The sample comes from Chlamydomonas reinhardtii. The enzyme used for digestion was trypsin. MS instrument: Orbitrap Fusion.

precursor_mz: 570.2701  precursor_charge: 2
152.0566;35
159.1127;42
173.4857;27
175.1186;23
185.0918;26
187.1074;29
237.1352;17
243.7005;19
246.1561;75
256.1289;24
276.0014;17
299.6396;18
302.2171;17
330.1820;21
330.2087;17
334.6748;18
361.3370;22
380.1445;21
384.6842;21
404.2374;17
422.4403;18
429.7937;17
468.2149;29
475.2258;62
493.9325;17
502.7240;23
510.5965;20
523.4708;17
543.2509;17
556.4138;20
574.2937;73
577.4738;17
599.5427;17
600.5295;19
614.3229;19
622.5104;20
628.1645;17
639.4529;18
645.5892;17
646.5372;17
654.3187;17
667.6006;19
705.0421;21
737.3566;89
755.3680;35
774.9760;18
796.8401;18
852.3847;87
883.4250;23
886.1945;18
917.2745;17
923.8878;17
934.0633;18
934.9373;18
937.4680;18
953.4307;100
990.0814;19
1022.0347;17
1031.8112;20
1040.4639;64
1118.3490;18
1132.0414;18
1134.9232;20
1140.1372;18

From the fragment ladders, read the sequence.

For precursor m/z 570.2701 and charge 2+: neutral mass 1138.526 Da.

Series: y; read from: C-terminus; start: water plus a proton (19.018):
y1 175.1186: +156.1008 = R
y2 246.1561: +71.0375 = A
y4 475.2258: +229.0697 = a gap (could be D + N, in either order)
y5 574.2937: +99.0679 = V
y6 737.3566: +163.0629 = Y
y7 852.3847: +115.0281 = D
y8 953.4307: +101.0460 = T
y9 1040.4639: +87.0332 = S
Delta (MH+ - last y): 99.07 = V

Sequence with mass gaps: VSTDYV[229.0697]AR.

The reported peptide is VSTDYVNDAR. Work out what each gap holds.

229.0697: ND, 229.070 by calculation
Peptide mass: 1138.525 Da (calculated).

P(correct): 0.99
Peak identities: a2 = 159.1127, y1 = 175.1186, b2 = 187.1074, y2 = 246.1561, TDY internal = 380.1445, y8-H2O++ = 468.2149, y4 = 475.2258, y5 = 574.2937, y6 = 737.3566, y7 = 852.3847, y8 = 953.4307, y9 = 1040.4639